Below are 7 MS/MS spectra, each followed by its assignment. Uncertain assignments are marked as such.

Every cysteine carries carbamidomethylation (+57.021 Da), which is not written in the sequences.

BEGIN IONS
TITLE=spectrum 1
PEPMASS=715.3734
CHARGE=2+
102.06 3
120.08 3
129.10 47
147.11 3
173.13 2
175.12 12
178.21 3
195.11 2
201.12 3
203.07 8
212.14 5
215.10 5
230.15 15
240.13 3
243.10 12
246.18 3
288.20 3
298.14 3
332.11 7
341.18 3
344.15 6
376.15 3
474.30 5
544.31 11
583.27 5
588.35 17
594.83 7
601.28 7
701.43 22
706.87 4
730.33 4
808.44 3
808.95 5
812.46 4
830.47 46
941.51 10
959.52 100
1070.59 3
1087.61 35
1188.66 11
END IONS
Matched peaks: no ion series assigned
Peptide matches: not identified

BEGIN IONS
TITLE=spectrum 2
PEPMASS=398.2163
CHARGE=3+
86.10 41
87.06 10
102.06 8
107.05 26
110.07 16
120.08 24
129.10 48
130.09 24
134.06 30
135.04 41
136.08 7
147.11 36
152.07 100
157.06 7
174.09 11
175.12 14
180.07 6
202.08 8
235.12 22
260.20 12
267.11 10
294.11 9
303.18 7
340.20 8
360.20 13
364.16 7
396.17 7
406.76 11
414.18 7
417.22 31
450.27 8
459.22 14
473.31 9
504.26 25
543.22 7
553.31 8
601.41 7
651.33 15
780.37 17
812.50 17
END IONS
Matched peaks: no ion series assigned
Peptide matches: unidentified

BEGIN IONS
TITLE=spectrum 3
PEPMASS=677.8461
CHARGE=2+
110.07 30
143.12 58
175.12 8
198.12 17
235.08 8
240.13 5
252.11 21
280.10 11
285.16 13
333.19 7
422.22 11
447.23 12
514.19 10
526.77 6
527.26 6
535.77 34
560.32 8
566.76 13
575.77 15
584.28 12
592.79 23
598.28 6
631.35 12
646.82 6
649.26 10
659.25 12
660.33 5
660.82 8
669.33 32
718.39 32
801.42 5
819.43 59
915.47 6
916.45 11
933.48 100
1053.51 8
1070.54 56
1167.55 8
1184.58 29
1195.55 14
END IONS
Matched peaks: no ion series assigned
Peptide matches: unknown

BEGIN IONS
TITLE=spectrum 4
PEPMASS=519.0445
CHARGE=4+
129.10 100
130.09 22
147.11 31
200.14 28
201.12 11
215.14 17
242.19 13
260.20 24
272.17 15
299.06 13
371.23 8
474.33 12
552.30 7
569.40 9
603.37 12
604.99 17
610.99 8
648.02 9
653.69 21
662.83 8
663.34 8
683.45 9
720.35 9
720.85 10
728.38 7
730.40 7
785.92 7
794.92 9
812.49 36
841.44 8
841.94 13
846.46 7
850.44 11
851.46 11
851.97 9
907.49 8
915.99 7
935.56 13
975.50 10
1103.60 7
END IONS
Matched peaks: no ion series assigned
Peptide matches: unidentified

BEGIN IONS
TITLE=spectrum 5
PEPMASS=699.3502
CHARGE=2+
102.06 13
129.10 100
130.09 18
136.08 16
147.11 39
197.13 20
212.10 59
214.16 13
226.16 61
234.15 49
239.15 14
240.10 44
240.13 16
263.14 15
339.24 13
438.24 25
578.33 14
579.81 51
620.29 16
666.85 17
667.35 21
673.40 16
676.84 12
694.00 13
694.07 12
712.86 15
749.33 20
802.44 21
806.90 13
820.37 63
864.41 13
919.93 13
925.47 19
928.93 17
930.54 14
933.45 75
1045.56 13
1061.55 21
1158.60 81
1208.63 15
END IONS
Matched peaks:
  147.11 y1
  820.37 y6
  933.45 y7
  1061.55 y8
  1208.63 y9
  578.33 b4
  129.10 y1-H2O
  130.09 y1-NH3
  136.08 Imm-Y
Peptide matches:
  [+42.0106]-FFKIY[+79.9663]SPFVK (confidence 98%)
Error: +1.9 ppm
Order taken from the database: Y5-V9

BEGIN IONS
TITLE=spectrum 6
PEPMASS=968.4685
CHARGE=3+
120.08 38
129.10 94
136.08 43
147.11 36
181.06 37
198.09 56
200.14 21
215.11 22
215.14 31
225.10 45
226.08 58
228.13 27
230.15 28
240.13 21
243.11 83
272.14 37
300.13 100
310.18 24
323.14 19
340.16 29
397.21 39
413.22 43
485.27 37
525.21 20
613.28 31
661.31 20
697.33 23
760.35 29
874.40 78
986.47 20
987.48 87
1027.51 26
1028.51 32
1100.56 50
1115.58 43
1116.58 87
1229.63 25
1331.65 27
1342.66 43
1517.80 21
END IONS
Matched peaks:
  147.11 y1
  310.18 y2
  397.21 y3
  613.28 y5
  760.35 y6
  874.40 y7
  987.48 y8
  1100.56 y9
  1342.66 y11
  986.47 y16²⁺
  243.11 b2
  340.16 b3
  129.10 y1-H2O
  225.10 b2-H2O
  226.08 b2-NH3
  323.14 b3-NH3
  525.21 b4-NH3
  215.11 a2
  200.14 internal LN-CO
  228.13 internal LN
  272.14 internal PW[+15.9949]-CO
  300.13 internal PW[+15.9949]
  413.22 internal PW[+15.9949]I
  120.08 Imm-F
  136.08 Imm-Y
Peptide matches:
  QNPW[+15.9949]IYLNEEEKNQILNFSESYK isolated at M+1 (confidence 99%)
Order taken from the database: Q1-N2, W4-L7, N8-K12, N13-Q14, S19-E20

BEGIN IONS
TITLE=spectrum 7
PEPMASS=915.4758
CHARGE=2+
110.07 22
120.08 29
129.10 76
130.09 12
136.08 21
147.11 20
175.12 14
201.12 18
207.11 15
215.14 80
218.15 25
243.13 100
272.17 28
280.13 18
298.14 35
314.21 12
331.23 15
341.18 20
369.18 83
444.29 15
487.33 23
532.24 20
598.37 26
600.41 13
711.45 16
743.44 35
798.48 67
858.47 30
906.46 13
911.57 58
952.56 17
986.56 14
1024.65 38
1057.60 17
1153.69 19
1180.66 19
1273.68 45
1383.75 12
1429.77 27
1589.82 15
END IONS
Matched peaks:
  175.12 y1
  272.17 y2
  598.37 y5
  711.45 y6
  798.48 y7
  911.57 y8
  1024.65 y9
  1153.69 y10
  1383.75 y12
  243.13 b2
  215.14 a2
  314.21 internal LLS
Peptide matches:
  LEW[+15.9949]DDELLSILNVPR isolated at M+2 (confidence 90%)
Order taken from the database: L1-E2, L11-V13

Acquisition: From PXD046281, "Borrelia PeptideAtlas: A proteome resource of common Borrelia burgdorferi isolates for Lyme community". Sample origin: Borreliella burgdorferi. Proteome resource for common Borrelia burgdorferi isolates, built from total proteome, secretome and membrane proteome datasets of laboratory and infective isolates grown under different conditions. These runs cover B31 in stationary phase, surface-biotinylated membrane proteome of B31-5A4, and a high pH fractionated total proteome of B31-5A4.